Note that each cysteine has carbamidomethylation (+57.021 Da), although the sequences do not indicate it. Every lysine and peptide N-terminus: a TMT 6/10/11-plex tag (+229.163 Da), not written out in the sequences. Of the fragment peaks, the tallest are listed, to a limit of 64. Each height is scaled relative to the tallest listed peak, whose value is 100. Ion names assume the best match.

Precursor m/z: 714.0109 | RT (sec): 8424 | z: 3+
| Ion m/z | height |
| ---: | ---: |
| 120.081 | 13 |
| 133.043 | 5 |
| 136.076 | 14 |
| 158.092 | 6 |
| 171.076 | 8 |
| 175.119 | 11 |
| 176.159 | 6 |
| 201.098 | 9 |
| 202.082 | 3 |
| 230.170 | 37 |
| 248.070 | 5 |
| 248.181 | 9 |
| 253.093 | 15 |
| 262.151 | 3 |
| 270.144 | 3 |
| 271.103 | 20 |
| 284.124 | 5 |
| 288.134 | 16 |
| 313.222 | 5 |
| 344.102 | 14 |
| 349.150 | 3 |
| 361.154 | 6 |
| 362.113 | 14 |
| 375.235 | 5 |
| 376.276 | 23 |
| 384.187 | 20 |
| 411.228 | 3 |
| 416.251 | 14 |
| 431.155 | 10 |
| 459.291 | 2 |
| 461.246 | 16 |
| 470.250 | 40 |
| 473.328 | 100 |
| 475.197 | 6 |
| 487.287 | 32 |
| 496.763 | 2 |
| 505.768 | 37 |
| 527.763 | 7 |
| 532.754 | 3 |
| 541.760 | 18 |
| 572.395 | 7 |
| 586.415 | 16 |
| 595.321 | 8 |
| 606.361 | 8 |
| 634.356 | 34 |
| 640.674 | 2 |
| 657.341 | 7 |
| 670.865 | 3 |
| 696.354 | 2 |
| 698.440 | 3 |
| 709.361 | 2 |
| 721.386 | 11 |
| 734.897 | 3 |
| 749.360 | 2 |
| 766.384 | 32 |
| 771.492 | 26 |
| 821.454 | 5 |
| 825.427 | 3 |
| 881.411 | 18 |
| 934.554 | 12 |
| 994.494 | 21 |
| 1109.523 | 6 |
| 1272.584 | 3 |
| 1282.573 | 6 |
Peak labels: y1 at 175.119; y2 at 262.151; y3 at 375.235; y5 at 595.321; y6 at 709.361; y7 at 766.384; y8 at 881.411; y9 at 994.494; y10 at 1109.523; y11 at 1272.584; b1 at 416.251; b2 at 487.287; b3 at 634.356; b4 at 721.386; y1-NH3 at 158.092; y7-NH3 at 749.360; a2 at 459.291; a3 at 606.361; immonium F at 120.081; immonium Y at 136.076; whole tag at 230.170
Top candidate: WAFSM(+15.99)YDLDGNGYISR (90%)
Molecular formula: C94[13C]4H139N22[15N]O29S
Explained intensity: 35%
Cleavages seen: 14 of 15
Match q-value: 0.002
Neutral mass: 2139.011 Da

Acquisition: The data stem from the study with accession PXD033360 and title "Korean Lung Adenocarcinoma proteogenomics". Sample organism: Homo sapiens. The sample: material: lung tissue; clinical group: never-smoker lung adenocarcinoma without EGFR or ALK alteration; extract: tryptic peptides, high-pH reversed-phase fraction, global proteome; fraction: 12. The digesting enzyme was trypsin. Acquisition details: instrument Q Exactive, fragmentation HCD.